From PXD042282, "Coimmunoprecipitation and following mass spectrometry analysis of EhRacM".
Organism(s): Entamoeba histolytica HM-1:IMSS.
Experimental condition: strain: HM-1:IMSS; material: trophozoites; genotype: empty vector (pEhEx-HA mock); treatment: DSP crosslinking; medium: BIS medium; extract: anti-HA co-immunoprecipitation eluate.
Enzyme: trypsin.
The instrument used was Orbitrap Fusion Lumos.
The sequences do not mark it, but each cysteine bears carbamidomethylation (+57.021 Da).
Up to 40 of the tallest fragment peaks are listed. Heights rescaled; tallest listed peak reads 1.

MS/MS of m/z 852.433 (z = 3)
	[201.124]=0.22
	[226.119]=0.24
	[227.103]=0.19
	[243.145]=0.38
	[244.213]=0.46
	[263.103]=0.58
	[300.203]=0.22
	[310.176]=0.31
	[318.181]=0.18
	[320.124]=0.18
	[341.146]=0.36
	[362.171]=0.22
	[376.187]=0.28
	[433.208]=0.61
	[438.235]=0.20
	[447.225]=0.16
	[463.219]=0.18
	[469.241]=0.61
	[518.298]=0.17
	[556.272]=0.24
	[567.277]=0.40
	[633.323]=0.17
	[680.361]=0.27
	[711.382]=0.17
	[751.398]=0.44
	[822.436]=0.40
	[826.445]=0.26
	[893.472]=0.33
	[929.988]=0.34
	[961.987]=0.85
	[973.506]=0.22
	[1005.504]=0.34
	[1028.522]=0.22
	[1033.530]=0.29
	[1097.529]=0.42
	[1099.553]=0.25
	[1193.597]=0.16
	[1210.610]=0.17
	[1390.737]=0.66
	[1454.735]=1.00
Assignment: AVFDLSPENKPFLGM(ox)AAAIEQYK (firm)
Mods: oxidation on M15
Chemical formula: C117H179N27O35S
Explained intensity: 81%
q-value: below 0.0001
From protein: Copine, putative (EHI_163260, C4MBJ7)
Taxon: Entamoeba histolytica
Order not shown by the fragments: A1-F3, P7-K10, P11-F12, G14-M15, Y22-K23
Peak identities: y2 at 310.176; y3 at 438.235; y4 at 567.277; y5 at 680.361; y6 at 751.398; y7 at 822.436; y8 at 893.472; y10 at 1097.529; y11 at 1210.610; y13 at 1454.735; y17(2+) at 961.987; y18(2+) at 1005.504; b3 at 318.181; b4 at 433.208; b6 at 633.323; y10-CH4SO at 1033.530; y11-NH3 at 1193.597; y13-CH4SO at 1390.737; y17-CH4SO(2+) at 929.988; y18-CH4SO(2+) at 973.506; internal-LS at 201.124; internal-PE at 227.103; internal-NK at 243.145; internal-FD at 263.103; internal-PEN at 341.146; internal-VFD at 362.171; internal-FDL at 376.187; internal-FDLS at 463.219; internal-PENK at 469.241